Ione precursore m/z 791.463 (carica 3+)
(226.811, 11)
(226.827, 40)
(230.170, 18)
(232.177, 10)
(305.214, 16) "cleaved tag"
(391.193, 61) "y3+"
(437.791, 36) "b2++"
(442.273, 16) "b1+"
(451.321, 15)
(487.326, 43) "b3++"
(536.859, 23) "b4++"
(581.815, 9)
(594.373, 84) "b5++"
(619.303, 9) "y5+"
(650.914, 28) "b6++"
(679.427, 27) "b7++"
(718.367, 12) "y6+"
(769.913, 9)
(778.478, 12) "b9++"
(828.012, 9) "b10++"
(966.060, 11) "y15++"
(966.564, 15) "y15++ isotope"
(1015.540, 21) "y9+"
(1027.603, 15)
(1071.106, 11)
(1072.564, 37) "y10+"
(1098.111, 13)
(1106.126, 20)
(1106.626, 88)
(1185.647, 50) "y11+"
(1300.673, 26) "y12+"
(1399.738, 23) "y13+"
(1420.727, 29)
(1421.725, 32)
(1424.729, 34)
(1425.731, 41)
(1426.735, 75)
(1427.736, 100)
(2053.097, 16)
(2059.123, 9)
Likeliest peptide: [TMTpro]-HK[TMTpro]VVDLGPTVVLDSER, probability 0.99
Modified residues: a TMTpro tag on the N-terminus and a TMTpro tag on K2
Elemental formula: C93[13C]14H180N24[15N]4O31
Theoretical neutral mass: 2371.3720 Da
Explained intensity: 49%
Source protein: NADH dehydrogenase I chain G (nuoG, Q6MIR8)
Protein's organism: Bdellovibrio bacteriovorus
Neutral mass: 2371.367 Da
Order taken from the database: P8-T9, L12-D13, S14-R16

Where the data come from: Taxonomy: Bdellovibrio bacteriovorus HD100. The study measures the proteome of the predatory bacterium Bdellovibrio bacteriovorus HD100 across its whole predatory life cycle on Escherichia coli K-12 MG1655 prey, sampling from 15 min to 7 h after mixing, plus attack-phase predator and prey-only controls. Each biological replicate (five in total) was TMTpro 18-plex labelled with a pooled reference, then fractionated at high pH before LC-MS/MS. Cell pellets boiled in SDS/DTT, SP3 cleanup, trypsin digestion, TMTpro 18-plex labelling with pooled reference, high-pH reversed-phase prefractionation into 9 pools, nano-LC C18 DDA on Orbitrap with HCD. Digestion protease: trypsin. Acquisition was done on Orbitrap Fusion Lumos.